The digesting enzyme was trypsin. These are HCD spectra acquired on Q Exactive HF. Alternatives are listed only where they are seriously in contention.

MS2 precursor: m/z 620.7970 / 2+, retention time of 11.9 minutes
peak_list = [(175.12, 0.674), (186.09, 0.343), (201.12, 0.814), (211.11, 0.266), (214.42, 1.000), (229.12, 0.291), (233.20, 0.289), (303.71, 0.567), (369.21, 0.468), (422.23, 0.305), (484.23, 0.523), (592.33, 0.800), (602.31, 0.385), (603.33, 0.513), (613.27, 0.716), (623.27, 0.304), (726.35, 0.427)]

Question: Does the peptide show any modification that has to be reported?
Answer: Modified: yes (deamidation on N8).

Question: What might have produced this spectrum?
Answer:
* VETGQIEN(+0.98)GHR, very strong

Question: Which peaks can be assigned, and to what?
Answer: 201.12 a2+; 613.27 y5+; 175.12 y1+; 484.23 y4+; 726.35 y6+; 186.09 int GQ; 229.12 b2+; 211.11 b2-H2O+

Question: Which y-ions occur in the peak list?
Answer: y1, y4, y5 and y6.

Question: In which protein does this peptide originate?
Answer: Tetratricopeptide repeat protein 17 (TTC17, Q96AE7), residues 860 to 870.

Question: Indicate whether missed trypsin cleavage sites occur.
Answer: No missed sites.

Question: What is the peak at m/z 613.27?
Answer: The ion y5+ gives the peak at m/z 613.27; it corresponds to the last 5 residues (ENGHR), charge 1+.